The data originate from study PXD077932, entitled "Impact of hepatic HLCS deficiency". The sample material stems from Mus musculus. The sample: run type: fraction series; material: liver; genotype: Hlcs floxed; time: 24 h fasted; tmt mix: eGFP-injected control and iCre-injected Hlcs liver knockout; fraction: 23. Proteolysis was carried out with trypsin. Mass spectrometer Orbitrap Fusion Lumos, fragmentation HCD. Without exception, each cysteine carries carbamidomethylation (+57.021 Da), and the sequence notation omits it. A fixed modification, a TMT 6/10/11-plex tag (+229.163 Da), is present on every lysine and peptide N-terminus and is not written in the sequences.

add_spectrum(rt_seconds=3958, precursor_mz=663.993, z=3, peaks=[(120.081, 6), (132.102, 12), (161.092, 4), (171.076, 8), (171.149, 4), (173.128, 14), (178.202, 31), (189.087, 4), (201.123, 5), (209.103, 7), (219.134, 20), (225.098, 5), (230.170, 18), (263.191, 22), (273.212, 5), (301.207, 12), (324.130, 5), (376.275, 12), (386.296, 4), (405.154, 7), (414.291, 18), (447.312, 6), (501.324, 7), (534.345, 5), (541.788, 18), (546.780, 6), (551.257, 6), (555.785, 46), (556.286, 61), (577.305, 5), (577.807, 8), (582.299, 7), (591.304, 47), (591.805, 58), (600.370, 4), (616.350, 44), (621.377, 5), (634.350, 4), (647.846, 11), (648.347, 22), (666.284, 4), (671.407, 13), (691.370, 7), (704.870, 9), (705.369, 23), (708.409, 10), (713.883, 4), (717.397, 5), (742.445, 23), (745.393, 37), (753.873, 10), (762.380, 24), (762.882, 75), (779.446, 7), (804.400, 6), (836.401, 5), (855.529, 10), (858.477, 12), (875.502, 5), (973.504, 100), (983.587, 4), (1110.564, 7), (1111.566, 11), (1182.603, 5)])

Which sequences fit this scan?
#1 AISDELDHALNDM(ox)TSI, confident, 99%

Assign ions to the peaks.
| m/z | ion |
|---|---|
| 132.102 | y1 |
| 161.092 | internal TS-CO |
| 171.076 | internal TS-H2O |
| 189.087 | internal TS |
| 201.123 | y2-H2O |
| 209.103 | internal HA |
| 219.134 | y2 |
| 230.170 | cleaved tag |
| 273.212 | a1 |
| 301.207 | b1 |
| 324.130 | internal DHA |
| 386.296 | a2 |
| 414.291 | b2 |
| 501.324 | b3 |
| 546.780 | b8-H2O^2+ |
| 555.785 | b8^2+ |
| 556.286 | b8^2+ M+1 |
| 582.299 | b9-H2O^2+ |
| 591.304 | b9^2+ |
| 591.805 | b9^2+ M+1 |
| 616.350 | b4 |
| 647.846 | b10^2+ |
| 704.870 | b11^2+ |
| 717.397 | a5 |
| 745.393 | b5 |
| 753.873 | b12-NH3^2+ |
| 762.380 | b12^2+ |
| 858.477 | b6 |
| 973.504 | b7 |
| 1110.564 | b8 |

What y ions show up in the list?
y1 and y2.